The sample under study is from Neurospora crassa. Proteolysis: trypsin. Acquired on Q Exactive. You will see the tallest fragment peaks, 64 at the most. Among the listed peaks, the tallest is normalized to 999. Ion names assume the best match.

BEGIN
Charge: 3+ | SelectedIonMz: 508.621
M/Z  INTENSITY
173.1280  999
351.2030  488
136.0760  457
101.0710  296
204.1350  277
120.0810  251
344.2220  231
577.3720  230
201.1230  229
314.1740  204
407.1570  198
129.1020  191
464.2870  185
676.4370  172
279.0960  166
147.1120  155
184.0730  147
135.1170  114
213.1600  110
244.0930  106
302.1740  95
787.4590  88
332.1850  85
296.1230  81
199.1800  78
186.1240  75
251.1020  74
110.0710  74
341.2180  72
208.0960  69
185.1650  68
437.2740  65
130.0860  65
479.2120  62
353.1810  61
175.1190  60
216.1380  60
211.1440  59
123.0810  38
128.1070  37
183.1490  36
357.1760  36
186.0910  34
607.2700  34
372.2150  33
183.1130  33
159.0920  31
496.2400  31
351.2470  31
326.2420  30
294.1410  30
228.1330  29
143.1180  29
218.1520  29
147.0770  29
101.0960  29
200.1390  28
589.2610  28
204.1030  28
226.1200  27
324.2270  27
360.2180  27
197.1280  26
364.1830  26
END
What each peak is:
147.1120 → y(1) +K
204.1350 → y(2) +G
351.2030 → y(3) +F
464.2870 → y(4) +L
577.3720 → y(5) +L
676.4370 → y(6) +V
201.1230 → b(2) +SI
364.1830 → b(3) +Y
479.2120 → b(4) +D
607.2700 → b(5) +Q
129.1020 → y(1)-H2O
130.0860 → y(1)-NH3
186.1240 → y(2)-H2O
787.4590 → y(7)-NH3
183.1130 → b(2)-H2O
589.2610 → b(5)-H2O
173.1280 → a(2)
185.1650 → internal VL-CO
200.1390 → internal QV-CO
213.1600 → internal VL
228.1330 → internal QV
244.0930 → internal DQ
251.1020 → internal YD-CO
279.0960 → internal YD
326.2420 → internal VLL
341.2180 → internal LQV
357.1760 → internal DQL
407.1570 → internal YDQ
101.0710 → immonium Q
120.0810 → immonium F
136.0760 → immonium Y
Assignment: SIYDQLQVLLFGK, 0.99
Mods: none; Molecular formula: C72H114N16O20; Cleavages seen: 10 of 12; Protein: ADP,ATP carrier protein (aac, P02723); Species: Neurospora crassa; Order not shown by the fragments: S1-I2, L6-Q7